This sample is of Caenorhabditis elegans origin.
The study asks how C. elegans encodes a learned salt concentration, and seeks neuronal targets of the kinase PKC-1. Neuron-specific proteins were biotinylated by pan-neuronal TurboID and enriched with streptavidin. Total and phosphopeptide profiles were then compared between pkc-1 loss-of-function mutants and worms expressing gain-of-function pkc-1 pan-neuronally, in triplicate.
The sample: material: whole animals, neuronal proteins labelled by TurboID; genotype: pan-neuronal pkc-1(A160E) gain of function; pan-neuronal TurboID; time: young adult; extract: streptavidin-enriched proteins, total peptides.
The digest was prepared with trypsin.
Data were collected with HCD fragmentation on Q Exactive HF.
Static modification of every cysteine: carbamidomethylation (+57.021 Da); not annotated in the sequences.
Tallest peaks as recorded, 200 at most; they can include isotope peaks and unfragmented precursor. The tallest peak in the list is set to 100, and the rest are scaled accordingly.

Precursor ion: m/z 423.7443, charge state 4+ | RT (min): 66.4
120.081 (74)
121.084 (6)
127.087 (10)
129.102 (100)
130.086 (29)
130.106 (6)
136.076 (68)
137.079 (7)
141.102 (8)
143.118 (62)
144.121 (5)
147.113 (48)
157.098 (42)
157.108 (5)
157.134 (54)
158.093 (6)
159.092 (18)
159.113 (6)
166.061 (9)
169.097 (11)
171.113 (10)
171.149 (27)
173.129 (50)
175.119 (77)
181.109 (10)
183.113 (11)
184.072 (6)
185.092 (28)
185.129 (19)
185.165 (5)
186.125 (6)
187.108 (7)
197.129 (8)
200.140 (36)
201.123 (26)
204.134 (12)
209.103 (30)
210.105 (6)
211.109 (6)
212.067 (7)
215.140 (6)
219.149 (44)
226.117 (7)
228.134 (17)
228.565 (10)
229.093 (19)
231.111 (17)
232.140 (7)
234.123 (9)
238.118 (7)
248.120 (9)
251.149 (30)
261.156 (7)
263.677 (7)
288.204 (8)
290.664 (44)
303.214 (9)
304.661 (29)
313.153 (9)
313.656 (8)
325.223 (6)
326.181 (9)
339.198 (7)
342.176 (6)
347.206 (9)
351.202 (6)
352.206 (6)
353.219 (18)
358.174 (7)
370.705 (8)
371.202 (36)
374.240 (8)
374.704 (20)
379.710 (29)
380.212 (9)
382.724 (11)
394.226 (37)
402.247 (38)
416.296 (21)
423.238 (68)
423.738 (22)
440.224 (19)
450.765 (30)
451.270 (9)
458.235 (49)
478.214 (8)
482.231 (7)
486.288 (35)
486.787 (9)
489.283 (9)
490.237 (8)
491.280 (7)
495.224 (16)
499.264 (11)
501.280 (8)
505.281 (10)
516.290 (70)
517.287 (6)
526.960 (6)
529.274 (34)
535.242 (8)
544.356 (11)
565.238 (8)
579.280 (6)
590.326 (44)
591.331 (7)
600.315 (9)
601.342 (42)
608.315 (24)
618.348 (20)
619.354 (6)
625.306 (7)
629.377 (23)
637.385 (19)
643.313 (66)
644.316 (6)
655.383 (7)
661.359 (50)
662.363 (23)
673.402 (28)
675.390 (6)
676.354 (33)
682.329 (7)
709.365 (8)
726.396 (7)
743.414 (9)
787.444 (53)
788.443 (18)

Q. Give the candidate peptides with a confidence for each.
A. LHKNDIAINEQLKR (0.99)

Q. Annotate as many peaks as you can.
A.
mz,ion
127.087,b3^3+
157.108,y1-18
158.093,y1-17
175.119,y1
200.140,y3-17^2+
251.149,b2
303.214,y2
304.661,b5^2+
394.226,y6^2+
416.296,y3
450.765,y7^2+
451.270,y7^2+ 13C
486.288,y8^2+
486.787,y8^2+ 13C
501.280,b9-18^2+
526.960,y13^3+
544.356,y4
608.315,b5
655.383,y5-18
673.402,y5
787.444,y6
788.443,y6 13C
Further peaks fit a co-eluting peptide: RVDSANLNNIR (3+), giving y2 288.204, b3 371.202, y3 402.247, b4 458.235, y4 516.290, b5 529.274, y5 629.377, b6 643.313, y6 743.414